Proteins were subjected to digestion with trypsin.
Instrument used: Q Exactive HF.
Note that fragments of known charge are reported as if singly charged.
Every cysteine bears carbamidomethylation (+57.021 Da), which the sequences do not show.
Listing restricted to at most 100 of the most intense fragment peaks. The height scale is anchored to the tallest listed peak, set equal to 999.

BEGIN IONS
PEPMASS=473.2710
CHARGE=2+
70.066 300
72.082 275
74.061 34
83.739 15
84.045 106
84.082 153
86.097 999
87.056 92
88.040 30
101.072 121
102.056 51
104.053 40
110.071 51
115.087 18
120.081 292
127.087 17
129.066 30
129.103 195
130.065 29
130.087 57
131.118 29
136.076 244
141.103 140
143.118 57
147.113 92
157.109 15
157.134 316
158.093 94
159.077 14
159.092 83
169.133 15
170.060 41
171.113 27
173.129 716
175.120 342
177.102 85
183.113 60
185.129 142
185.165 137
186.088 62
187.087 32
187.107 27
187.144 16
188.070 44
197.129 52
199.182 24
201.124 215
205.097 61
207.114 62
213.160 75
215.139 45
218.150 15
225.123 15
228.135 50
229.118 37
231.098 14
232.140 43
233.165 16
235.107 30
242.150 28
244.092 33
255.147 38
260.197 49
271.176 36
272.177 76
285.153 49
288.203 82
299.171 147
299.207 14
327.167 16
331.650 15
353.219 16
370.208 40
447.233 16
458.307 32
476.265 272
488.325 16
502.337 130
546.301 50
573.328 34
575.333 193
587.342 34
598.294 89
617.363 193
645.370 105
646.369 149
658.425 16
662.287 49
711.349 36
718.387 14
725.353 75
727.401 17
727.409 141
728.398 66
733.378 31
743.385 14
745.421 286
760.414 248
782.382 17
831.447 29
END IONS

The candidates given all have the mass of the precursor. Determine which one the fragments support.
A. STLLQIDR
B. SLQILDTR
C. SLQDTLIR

Answer C: SLQDTLIR.

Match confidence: 99%
Ion assignments:
* 175.120 = y1
* 288.203 = y2
* 502.337 = y4
* 617.363 = y5
* 745.421 = y6
* 201.124 = b2
* 157.109 = y1-18
* 158.093 = y1-17
* 271.176 = y2-17
* 727.409 = y6-18
* 728.398 = y6-17
* 183.113 = b2-18
* 173.129 = a2
* 74.061 = imm. T
* 84.045 = imm. Q-17
* 86.097 = imm. L/I
* 88.040 = imm. D
* 101.072 = imm. Q